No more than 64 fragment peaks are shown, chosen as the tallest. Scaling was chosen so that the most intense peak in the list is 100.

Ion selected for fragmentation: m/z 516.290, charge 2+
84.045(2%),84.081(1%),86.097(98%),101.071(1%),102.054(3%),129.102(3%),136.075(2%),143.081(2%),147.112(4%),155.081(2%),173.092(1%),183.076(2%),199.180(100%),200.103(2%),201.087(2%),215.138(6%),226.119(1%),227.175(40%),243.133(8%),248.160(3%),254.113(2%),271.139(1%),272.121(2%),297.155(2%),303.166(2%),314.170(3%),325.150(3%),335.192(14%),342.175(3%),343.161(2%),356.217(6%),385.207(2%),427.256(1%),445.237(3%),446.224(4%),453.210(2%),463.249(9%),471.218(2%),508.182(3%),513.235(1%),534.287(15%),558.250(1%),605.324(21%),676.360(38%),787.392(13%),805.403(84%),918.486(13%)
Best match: LLEAAAQSTK - 0.99
Modified residues: none
Theoretical neutral mass: 1030.5659 Da
Measured neutral mass: 1030.565 Da
Assignments:
84.045(2%) = imm. E-18,84.081(1%) = imm. K-17,86.097(98%) = imm. L/I,101.071(1%) = imm. Q,102.054(3%) = imm. E,129.102(3%) = y1-18,136.075(2%) = ?,143.081(2%) = internal-AA,147.112(4%) = y1,155.081(2%) = ?,173.092(1%) = internal-EA-28,183.076(2%) = internal-EA-18,199.180(100%) = a2,200.103(2%) = internal-AQ,201.087(2%) = internal-EA,215.138(6%) = internal-LE-28,226.119(1%) = ?,227.175(40%) = b2,243.133(8%) = internal-LE,248.160(3%) = y2,254.113(2%) = internal-EAA-18,271.139(1%) = internal-AAQ,272.121(2%) = internal-EAA,297.155(2%) = ?,303.166(2%) = y6(2+),314.170(3%) = internal-LEA,325.150(3%) = ?,335.192(14%) = y3,342.175(3%) = internal-AAAQ,343.161(2%) = internal-EAAA,356.217(6%) = b3,385.207(2%) = internal-LEAA,427.256(1%) = b4,445.237(3%) = y4-18,446.224(4%) = y4-17,453.210(2%) = ?,463.249(9%) = y4,471.218(2%) = ?,508.182(3%) = ?,513.235(1%) = ?,534.287(15%) = y5,558.250(1%) = ?,605.324(21%) = y6,676.360(38%) = y7,787.392(13%) = y8-18,805.403(84%) = y8,918.486(13%) = y9

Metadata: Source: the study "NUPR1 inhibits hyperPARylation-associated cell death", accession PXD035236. Species of origin: Homo sapiens. Sample details: strain: MiaPaCa-2; material: cell lysate immunoprecipitate; genotype: Flag-NUPR1 overexpression; treatment: control (complete DMEM); time: 24 h; extract: anti-Flag immunoprecipitation. Digestion of the proteins employed trypsin. Precursors were fragmented using HCD; instrument: Q Exactive Plus.